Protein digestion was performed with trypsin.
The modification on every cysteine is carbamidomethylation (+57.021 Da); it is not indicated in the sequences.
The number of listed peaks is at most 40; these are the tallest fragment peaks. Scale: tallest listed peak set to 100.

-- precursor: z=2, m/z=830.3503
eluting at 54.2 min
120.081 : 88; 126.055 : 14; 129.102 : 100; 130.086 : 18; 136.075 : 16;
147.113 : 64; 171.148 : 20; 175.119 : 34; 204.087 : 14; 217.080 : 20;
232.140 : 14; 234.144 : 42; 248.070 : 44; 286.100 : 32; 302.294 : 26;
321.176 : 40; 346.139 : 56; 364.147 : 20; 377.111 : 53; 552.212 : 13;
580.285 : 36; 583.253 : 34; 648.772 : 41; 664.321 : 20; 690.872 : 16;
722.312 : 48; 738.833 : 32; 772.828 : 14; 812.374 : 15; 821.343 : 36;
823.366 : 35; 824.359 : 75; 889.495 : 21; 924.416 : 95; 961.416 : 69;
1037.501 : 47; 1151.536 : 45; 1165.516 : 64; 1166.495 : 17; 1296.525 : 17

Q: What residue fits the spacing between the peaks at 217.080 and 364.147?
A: The gap is 147.067, which matches phenylalanine (F), residue mass 147.068.

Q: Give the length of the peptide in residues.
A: 15 amino acid residues.

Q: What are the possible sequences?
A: DTFMGFHCGNTASSK - 99%

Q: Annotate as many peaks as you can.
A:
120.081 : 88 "immonium F"; 126.055 : 14 "?"; 129.102 : 100 "y1-H2O"; 130.086 : 18 "y1-NH3"; 136.075 : 16 "?";
147.113 : 64 "y1"; 171.148 : 20 "?"; 175.119 : 34 "?"; 204.087 : 14 "?"; 217.080 : 20 "b2";
232.140 : 14 "?"; 234.144 : 42 "y2"; 248.070 : 44 "?"; 286.100 : 32 "?"; 302.294 : 26 "?";
321.176 : 40 "y3"; 346.139 : 56 "b3-H2O"; 364.147 : 20 "b3"; 377.111 : 53 "?"; 552.212 : 13 "b5";
580.285 : 36 "?"; 583.253 : 34 "y11++"; 648.772 : 41 "y12++"; 664.321 : 20 "y7"; 690.872 : 16 "?";
722.312 : 48 "y13++"; 738.833 : 32 "?"; 772.828 : 14 "y14++"; 812.374 : 15 "?"; 821.343 : 36 "precursor-H2O++";
823.366 : 35 "?"; 824.359 : 75 "y8"; 889.495 : 21 "?"; 924.416 : 95 "?"; 961.416 : 69 "y9";
1037.501 : 47 "?"; 1151.536 : 45 "?"; 1165.516 : 64 "y11"; 1166.495 : 17 "?"; 1296.525 : 17 "y12"

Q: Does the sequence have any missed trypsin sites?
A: None.